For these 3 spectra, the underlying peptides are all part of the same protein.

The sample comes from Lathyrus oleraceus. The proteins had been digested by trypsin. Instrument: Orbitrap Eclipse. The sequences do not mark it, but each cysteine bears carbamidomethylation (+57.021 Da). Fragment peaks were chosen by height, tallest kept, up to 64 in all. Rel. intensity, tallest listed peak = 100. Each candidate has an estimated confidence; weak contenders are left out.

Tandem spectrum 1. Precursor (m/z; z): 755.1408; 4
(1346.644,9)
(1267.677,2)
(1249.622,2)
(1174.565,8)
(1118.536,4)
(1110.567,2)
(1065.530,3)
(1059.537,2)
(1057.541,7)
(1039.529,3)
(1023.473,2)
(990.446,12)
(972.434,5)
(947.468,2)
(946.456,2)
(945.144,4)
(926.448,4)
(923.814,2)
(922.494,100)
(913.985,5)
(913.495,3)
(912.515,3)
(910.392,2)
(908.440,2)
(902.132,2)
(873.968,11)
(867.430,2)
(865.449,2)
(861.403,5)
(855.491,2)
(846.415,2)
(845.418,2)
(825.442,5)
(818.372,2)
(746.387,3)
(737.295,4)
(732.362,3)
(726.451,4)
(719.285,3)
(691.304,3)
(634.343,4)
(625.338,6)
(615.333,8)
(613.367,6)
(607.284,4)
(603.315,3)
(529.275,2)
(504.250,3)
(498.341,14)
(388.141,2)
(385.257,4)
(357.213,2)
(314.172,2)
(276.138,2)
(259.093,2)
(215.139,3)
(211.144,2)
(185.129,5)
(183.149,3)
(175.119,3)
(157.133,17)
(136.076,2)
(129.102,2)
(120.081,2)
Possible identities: {"ALEEEVM[Oxidation]KLDPPPRPSNWGELDLPLR": "very strong"}
Explained peaks:
| m/z | ion |
|---|---|
| 157.133 | a2 |
| 175.119 | y1 |
| 183.149 | int. LP-CO |
| 185.129 | b2 |
| 211.144 | int. LP |
| 259.093 | int. EE |
| 276.138 | int. M[Oxidation]K |
| 314.172 | b3 |
| 357.213 | int. KLD |
| 385.257 | y3 |
| 498.341 | y4 |
| 504.250 | int. EVM[Oxidation]K |
| 613.367 | y5 |
| 615.333 | y16 3+ |
| 726.451 | y6 |
| 825.442 | y14 2+ |
| 855.491 | y7 |
| 865.449 | y15-NH3 2+ |
| 873.968 | y15 2+ |
| 902.132 | y23 3+ |
| 912.515 | y8 |
| 913.495 | y16-H2O 2+ |
| 913.985 | y16-NH3 2+ |
| 922.494 | y16 2+ |
| 945.144 | y24 3+ |
| 946.456 | b8 |
| 1059.537 | b9 |
| 1110.567 | b10-CH4SO |
| 1174.565 | b10 |

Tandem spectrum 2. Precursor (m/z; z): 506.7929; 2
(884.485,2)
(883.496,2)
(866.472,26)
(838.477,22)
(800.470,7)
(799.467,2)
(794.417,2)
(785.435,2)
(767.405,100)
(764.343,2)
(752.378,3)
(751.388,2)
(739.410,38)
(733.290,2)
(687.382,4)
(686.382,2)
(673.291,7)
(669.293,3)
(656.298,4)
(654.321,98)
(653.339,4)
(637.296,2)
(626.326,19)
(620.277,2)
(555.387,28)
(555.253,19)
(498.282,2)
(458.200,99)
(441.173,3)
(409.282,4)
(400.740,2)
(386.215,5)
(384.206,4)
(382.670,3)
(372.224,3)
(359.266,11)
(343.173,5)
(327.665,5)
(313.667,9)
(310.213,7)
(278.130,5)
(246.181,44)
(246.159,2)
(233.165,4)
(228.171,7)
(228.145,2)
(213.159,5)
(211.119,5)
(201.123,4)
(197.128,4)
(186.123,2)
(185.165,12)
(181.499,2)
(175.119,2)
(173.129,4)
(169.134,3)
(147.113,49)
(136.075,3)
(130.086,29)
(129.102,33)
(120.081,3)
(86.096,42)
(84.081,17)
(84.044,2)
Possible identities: {"ARDDPVIVK": "very strong"}
Explained peaks:
| m/z | ion |
|---|---|
| 84.081 | Imm-K-NH3 |
| 86.096 | Imm-L/I |
| 129.102 | y1-H2O |
| 130.086 | y1-NH3 |
| 147.113 | y1 |
| 169.134 | int. PV-CO |
| 185.165 | int. VI-CO |
| 197.128 | int. PV |
| 211.119 | b2-NH3 |
| 213.159 | int. VI |
| 228.145 | b2 |
| 228.171 | y2-H2O |
| 246.181 | y2 |
| 278.130 | b5 2+ |
| 310.213 | int. PVI |
| 327.665 | b6 2+ |
| 343.173 | b3 |
| 359.266 | y3 |
| 384.206 | b7 2+ |
| 409.282 | int. PVIV |
| 441.173 | b4-NH3 |
| 458.200 | b4 |
| 498.282 | parent-NH3 2+ |
| 555.253 | b5 |
| 555.387 | y5 |
| 626.326 | a6 |
| 637.296 | b6-NH3 |
| 654.321 | b6 |
| 739.410 | a7 |
| 767.405 | b7 |
| 785.435 | y7 |
| 838.477 | a8 |
| 866.472 | b8 |

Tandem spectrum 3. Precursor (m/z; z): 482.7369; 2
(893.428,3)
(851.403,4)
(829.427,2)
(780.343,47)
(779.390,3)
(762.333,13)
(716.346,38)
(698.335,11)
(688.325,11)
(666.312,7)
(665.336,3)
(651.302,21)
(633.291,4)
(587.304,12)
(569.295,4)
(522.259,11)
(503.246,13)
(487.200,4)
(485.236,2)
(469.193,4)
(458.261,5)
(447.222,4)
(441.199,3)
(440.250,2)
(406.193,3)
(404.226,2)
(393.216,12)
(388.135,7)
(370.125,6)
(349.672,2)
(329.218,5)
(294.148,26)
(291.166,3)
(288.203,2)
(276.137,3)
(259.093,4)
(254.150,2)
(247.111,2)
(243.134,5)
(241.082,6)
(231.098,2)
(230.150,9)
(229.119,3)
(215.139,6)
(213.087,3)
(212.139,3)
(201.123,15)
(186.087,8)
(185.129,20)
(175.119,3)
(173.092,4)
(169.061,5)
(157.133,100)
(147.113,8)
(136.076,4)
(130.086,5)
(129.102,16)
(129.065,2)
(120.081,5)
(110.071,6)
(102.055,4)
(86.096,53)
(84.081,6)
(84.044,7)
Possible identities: {"ALEEEVM[Oxidation]K": "very strong"}
Explained peaks:
| m/z | ion |
|---|---|
| 84.044 | Imm-E-H2O |
| 84.081 | Imm-K-NH3 |
| 86.096 | Imm-L/I |
| 102.055 | Imm-E |
| 129.102 | y1-H2O |
| 130.086 | y1-NH3 |
| 147.113 | y1 |
| 157.133 | a2 |
| 185.129 | b2 |
| 201.123 | int. EV-CO |
| 215.139 | int. LE-CO |
| 229.119 | int. EV |
| 230.150 | y2-CH4SO |
| 231.098 | int. EE-CO |
| 241.082 | int. EE-H2O |
| 243.134 | int. LE |
| 247.111 | int. VM[Oxidation] |
| 259.093 | int. EE |
| 276.137 | y2-H2O |
| 294.148 | y2 |
| 329.218 | y3-CH4SO |
| 370.125 | int. EEE-H2O |
| 388.135 | int. EEE |
| 393.216 | y3 |
| 447.222 | y7 2+ |
| 458.261 | y4-CH4SO |
| 487.200 | int. EEEV |
| 522.259 | y4 |
| 587.304 | y5-CH4SO |
| 633.291 | y5-H2O |
| 651.302 | y5 |
| 716.346 | y6-CH4SO |
| 762.333 | y6-H2O |
| 780.343 | y6 |
| 829.427 | y7-CH4SO |
| 893.428 | y7 |

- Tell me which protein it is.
  AtTam37 zinc finger domain-containing protein (KIW84_056790, A0A9D4WZA6, Pisum sativum).

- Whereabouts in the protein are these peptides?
  ARDDPVIVK (289-297), ALEEEVMK (307-314), ALEEEVMKLDPPPRPSNWGELDLPLR (307-332).

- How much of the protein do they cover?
  7% of the sequence (35 out of 472 residues).